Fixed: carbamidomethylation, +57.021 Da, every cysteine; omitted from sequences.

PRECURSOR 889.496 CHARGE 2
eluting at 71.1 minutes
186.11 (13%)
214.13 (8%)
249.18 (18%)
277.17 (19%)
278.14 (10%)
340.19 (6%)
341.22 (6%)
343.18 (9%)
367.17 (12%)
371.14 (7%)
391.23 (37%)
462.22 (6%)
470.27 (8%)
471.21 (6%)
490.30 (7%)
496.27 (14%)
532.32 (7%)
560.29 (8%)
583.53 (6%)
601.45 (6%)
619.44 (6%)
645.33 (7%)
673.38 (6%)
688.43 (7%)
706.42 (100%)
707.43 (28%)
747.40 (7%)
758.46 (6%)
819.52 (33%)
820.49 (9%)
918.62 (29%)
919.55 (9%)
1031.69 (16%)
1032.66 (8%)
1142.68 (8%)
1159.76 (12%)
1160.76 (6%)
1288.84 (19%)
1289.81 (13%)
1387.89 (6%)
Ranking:
1. LYNVEQLVIPLEGYK [0.99]
Mods: none
Chemical formula: C84H132N18O24
Backbone bonds with an ion: 10 of 14
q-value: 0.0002
Source protein: Uncharacterized protein (Tb08.26A17.860, Q57XB4)
Observed mass: 1776.977 Da
Stretches of unproven order: L1-Y2, P10-L11, G13-K15
Labelled peaks:
| m/z | ion |
|---|---|
| 367.17 | y3 +GYK |
| 496.27 | y4 +E |
| 706.42 | y6 +PL |
| 819.52 | y7 +I |
| 918.62 | y8 +V |
| 1031.69 | y9 +L |
| 1159.76 | y10 +Q |
| 1288.84 | y11 +E |
| 1387.89 | y12 +V |
| 277.17 | b2 +LY |
| 391.23 | b3 +N |
| 490.30 | b4 +V |
| 619.44 | b5 +E |
| 747.40 | b6 +Q |
| 688.43 | y6-H2O |
| 1142.68 | y10-NH3 |
| 601.45 | b5-H2O |
| 249.18 | a2 |
| 462.22 | a4 |
| 707.43 | y6 M+1 |
| 820.49 | y7 M+1 |
| 919.55 | y8 M+1 |
| 1032.66 | y9 M+1 |
| 1160.76 | y10 M+1 |
| 1289.81 | y11 M+1 |

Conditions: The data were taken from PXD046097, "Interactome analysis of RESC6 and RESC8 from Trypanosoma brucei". Derived from Trypanosoma brucei. Sample details: strain: procyclic form 29-13; material: mitochondrial extract; extract: streptavidin pulldown of biotinylated proteins; genotype: RESC6-TurboID, RESC14 RNAi. Digestion: trypsin. Data were collected with HCD fragmentation on Orbitrap Fusion Lumos. Expect fragment mass errors of up to 0.5 m/z.